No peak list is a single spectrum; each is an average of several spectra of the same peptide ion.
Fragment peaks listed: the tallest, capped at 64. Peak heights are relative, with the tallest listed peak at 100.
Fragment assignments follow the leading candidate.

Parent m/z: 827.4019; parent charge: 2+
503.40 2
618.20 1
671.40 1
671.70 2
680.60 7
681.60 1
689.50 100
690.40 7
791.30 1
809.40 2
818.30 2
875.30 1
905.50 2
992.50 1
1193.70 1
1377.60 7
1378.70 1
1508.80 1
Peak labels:
- y_4, 503.40
- y_13, 1377.60
- y_13^2, 689.50
- y_13-H2O^2, 680.60
- y_13+i, 1378.70
Putative peptide: YIPSSNSSSIDDIQK - 0.99
Modifications: none | Chemical formula: C70H112N18O28 | Calculated monoisotopic mass: 1652.7893 Da | Share of listed intensity explained: 83% | Organism: Schizosaccharomyces pombe

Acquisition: The sample was obtained from Schizosaccharomyces pombe. Fragmented using CID. Fragments were measured at unit resolution, so match them within 0.5 m/z.